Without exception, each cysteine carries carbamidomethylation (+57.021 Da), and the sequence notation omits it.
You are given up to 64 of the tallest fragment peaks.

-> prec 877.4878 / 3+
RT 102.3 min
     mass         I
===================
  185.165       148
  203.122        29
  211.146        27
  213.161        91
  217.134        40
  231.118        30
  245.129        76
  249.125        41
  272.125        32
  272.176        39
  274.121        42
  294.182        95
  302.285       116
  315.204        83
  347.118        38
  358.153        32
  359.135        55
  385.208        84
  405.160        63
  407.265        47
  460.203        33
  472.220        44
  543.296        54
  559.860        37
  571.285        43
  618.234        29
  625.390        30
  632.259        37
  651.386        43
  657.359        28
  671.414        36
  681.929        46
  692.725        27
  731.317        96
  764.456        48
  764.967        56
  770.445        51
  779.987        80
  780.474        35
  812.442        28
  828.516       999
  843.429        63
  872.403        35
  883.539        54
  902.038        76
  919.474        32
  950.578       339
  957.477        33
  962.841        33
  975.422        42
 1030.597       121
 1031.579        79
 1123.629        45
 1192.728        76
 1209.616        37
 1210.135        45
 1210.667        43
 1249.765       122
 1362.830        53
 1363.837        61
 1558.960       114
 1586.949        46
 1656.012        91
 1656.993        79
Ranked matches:
1) LVGDWCPFPPVLGPLVLGRLEPAK (99%)
Calculated monoisotopic mass: 2629.4454 Da
Error: -1.5 ppm
Matched intensity: 72%
Bond coverage: 13 of 23
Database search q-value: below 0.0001
Organism: Ectocarpus siliculosus
Precursor neutral mass: 2629.442 Da
Fragment ions: a2 at 185.165 | int PL at 211.146 | b2 at 213.161 | int PF-CO at 217.134 | int PF at 245.129 | int VGD at 272.125 | int PPV at 294.182 | y3 at 315.204 | int WC at 347.118 | int GDW at 359.135 | b4 at 385.208 | int CPF at 405.160 | int PPVL at 407.265 | b5 at 571.285 | y12²⁺ at 625.390 | int PFPPVL at 651.386 | y13²⁺ at 681.929 | b6 at 731.317 | y7 at 770.445 | y15²⁺ at 779.987 | y16²⁺ at 828.516 | y8 at 883.539 | y17²⁺ at 902.038 | y18²⁺ at 950.578 | b8 at 975.422 | y19²⁺ at 1030.597 | y20²⁺ at 1123.629 | y11 at 1192.728 | y12 at 1249.765 | y13 at 1362.830 | y13 iso1 at 1363.837 | y15 at 1558.960 | y16 at 1656.012

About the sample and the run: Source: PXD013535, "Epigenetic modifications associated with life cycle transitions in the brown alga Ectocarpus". Sampled organism(s): Ectocarpus siliculosus. Sample conditions: strain: Ec32; material: histones from isolated nuclei; extract: acid-extracted histones, SDS-PAGE gel band, protease digest. The digesting enzyme was trypsin. Mass spectrometer: Q Exactive HF-X. Fragmentation method: HCD.